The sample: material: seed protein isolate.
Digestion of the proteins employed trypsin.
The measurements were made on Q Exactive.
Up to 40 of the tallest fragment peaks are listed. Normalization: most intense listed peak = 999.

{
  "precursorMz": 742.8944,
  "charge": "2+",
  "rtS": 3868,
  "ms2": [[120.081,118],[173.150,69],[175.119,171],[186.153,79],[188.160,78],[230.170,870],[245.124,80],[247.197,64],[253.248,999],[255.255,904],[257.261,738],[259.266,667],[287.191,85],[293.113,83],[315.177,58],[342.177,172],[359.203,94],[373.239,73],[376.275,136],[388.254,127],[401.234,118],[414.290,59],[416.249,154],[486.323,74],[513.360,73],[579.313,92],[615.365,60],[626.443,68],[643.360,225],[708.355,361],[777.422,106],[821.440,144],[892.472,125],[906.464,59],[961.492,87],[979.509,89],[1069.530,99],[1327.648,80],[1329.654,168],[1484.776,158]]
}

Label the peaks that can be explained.
175.119,y1 +R
359.203,y3 +PS
777.422,y7
906.464,y8 +E
1069.530,y9 +Y
416.249,b1 +[+229.1629]-W
579.313,b2 +Y
708.355,b3 +E
821.440,b4 +I
892.472,b5 +A
979.509,b6 +S
245.124,y2-17
342.177,y3-17
961.492,b6-18
388.254,a1
1484.776,precursor
120.081,imm F
230.170,intact tag

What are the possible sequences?
[+229.1629]-WYEIASFPSR
Confidence in the match: 0.99

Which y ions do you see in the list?
y1, y3, y7, y8 and y9.

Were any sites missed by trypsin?
None.

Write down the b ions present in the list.
b1, b2, b3, b4, b5 and b6.

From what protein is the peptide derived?
Lipocalin/cytosolic fatty-acid binding domain-containing protein (KIW84_010542, A0A9D4YKB6, Pisum sativum), residues 22 to 31.